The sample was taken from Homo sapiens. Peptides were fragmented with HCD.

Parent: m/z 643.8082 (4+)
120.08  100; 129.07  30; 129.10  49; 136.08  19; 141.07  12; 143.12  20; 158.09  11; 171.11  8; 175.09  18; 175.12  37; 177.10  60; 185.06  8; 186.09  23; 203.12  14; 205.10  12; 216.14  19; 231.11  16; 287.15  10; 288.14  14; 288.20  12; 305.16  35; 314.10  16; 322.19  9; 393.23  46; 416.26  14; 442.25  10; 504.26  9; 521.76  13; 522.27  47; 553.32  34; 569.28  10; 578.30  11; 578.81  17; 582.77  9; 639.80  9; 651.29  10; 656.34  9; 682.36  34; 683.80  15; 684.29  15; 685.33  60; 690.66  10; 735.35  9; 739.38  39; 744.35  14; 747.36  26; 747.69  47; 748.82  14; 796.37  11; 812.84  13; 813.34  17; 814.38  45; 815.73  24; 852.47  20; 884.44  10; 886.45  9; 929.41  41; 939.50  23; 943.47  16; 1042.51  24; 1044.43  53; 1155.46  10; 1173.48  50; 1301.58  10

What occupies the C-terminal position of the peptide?
Arginine, written R.

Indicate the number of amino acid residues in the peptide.
Number of residues: 23.

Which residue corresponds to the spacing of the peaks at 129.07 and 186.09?
The interval measures 57.02 and matches glycine (G), residue mass 57.02.

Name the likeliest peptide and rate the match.
GAGFGIDRPAELSKEDDEYEAFR, firm, 99%

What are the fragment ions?
* 120.08 = immonium F
* 685.33 = y5
* 177.10 = internal GF-28
* 1044.43 = y8
* 1173.48 = y9
* 747.69 = y19^3 M+1
* 522.27 = y4
* 393.23 = y3
* 814.38 = y6
* 929.41 = y7
* 175.12 = y1
* 305.16 = y2-17
* 129.07 = b2
* 747.36 = y19^3
* 186.09 = b3
* 143.12 = internal GI-28
* 136.08 = immonium Y
* 216.14 = internal SK
* 205.10 = internal GF
* 158.09 = a3
* 796.37 = y20^3
* 442.25 = internal GIDR
* 1155.46 = y9-18
* 651.29 = y10^2
* 690.66 = y17^3
* 1301.58 = y10
* 504.26 = y4-18
* 322.19 = y2
* 171.11 = internal GI

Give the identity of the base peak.
Peak at m/z 120.08, assigned immonium F: the immonium ion of phenylalanine.